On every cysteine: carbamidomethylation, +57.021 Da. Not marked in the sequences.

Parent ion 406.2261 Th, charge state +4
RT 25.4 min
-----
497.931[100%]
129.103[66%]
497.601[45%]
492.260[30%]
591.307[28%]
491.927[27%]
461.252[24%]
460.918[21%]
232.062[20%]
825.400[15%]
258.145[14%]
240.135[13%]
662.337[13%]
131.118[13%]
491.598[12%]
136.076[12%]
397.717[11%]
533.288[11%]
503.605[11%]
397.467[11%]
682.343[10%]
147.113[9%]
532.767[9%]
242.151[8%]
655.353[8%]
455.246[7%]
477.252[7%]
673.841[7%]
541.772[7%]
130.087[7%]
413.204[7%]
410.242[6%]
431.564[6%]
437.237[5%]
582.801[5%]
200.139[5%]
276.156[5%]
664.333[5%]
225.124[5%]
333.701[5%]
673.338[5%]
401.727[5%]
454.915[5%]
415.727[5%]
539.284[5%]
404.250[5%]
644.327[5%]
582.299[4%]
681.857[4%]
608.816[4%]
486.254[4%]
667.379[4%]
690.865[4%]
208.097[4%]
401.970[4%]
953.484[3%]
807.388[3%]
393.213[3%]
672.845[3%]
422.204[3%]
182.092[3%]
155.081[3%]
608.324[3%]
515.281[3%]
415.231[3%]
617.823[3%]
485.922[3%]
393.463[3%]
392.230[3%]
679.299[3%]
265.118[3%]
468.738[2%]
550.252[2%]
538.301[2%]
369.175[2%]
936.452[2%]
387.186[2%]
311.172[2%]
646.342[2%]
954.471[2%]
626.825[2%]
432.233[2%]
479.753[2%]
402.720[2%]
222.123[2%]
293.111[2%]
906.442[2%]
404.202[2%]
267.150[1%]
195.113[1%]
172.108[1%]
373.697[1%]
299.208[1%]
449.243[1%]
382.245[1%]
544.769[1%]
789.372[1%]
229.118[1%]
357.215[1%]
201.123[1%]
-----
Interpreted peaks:
* 147.113 = y1 +K
* 276.156 = y2 +E
* 404.250 = y3 +K
* 533.288 = y4 +E
* 267.150 = y4 2+
* 662.337 = y5 +E
* 825.400 = y6 +Y
* 413.204 = y6 2+
* 477.252 = y7 2+ +K
* 541.772 = y8 2+ +E
* 591.307 = y9 2+ +V
* 655.353 = y10 2+ +K
* 437.237 = y10 3+
* 460.918 = y11 3+ +A
* 503.605 = y12 3+ +Q
* 242.151 = b2 +LQ
* 129.103 = y1-H2O
* 130.087 = y1-NH3
* 258.145 = y2-H2O
* 515.281 = y4-H2O
* 644.327 = y5-H2O
* 807.388 = y6-H2O
* 404.202 = y6-H2O 2+
* 468.738 = y7-NH3 2+
* 532.767 = y8-H2O 2+
* 582.299 = y9-H2O 2+
* 646.342 = y10-H2O 2+
* 225.124 = b2-NH3
* 401.727 = p-H2O 4+
* 401.970 = p-NH3 4+
* 299.208 = int. AKV
* 357.215 = int. KVE
* 369.175 = int. EEK-H2O
* 387.186 = int. EEK
* 550.252 = int. EKYE
* 136.076 = Y immonium
* 461.252 = y11 3+ iso1
* 582.801 = y9-H2O 2+ iso1
Match: LQAKVEKYEEKEK
Chance of being right: 0.99
Mods: none | Elemental formula: C72H120N18O24 | Theoretical neutral mass: 1620.8723 Da | From protein: Bridging integrator 3 (BIN3, Q9NQY0) | Position in protein: 138-150 | Species: Homo sapiens | Neutral mass: 1620.875 Da

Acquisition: The analysed material came from Homo sapiens. Digestion: trypsin. The fragments were produced by HCD.